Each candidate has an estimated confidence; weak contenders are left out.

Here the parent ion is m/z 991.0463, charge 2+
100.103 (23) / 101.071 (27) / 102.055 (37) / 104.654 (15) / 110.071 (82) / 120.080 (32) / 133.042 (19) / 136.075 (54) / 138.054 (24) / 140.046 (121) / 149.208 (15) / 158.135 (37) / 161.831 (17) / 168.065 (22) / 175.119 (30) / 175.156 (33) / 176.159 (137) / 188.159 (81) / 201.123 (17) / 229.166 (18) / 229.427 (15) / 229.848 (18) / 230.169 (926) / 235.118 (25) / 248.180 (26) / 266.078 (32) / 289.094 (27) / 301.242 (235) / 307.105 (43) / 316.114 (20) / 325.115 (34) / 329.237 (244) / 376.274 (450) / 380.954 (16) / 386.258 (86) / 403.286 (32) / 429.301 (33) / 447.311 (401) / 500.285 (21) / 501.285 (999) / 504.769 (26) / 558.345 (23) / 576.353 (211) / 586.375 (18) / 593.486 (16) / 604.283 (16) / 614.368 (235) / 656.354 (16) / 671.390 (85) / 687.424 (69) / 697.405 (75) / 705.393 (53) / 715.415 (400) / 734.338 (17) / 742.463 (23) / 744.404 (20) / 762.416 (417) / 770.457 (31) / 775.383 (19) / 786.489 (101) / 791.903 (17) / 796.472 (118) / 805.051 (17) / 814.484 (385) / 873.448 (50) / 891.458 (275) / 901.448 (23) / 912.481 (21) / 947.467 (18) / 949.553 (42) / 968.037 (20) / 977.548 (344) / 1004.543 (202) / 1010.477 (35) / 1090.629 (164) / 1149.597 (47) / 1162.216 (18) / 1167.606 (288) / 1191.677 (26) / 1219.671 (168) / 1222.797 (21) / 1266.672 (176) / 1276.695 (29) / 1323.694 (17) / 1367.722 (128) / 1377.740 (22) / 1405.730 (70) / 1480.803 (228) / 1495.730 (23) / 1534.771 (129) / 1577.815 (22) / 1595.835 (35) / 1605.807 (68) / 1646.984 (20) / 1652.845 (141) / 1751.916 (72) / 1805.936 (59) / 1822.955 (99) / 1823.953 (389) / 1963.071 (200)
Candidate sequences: {"[+229.1629]-VGDLTVYIEGEEAK[+229.1629]": 0.99}
Precursor mass error: -2.1 ppm
Share of listed intensity explained: 78%
Backbone bonds with an ion: 13 of 13
Protein: Protein NDRG3 (NEMVEDRAFT_v1g247562, A7SUY2)
Organism: Nematostella vectensis
Fragment assignments: 376.274: y1; 447.311: y2; 576.353: y3; 705.393: y4; 762.416: y5; 891.458: y6; 1004.543: y7; 1167.606: y8; 1266.672: y9; 1367.722: y10; 1480.803: y11; 1595.835: y12; 1652.845: y13; 329.237: b1; 386.258: b2; 501.285: b3; 614.368: b4; 715.415: b5; 814.484: b6; 977.548: b7; 1090.629: b8; 1219.671: b9; 1276.695: b10; 1405.730: b11; 1534.771: b12; 1605.807: b13; 429.301: y2-H2O; 558.345: y3-H2O; 744.404: y5-H2O; 873.448: y6-H2O; 1149.597: y8-H2O; 1577.815: y12-H2O; 697.405: b5-H2O; 796.472: b6-H2O; 301.242: a1; 586.375: a4; 687.424: a5; 786.489: a6; 949.553: a7; 1191.677: a9; 1377.740: a11; 201.123: int(TV); 316.114: int(EGE); 102.055: imm E; 136.075: imm Y; 230.169: whole tag

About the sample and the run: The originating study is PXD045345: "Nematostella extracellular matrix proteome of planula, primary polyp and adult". The sample was taken from Nematostella vectensis. Recorded for this sample: material: decellularized mesoglea (extracellular matrix). Protein cleavage by trypsin. The instrument was Q Exactive.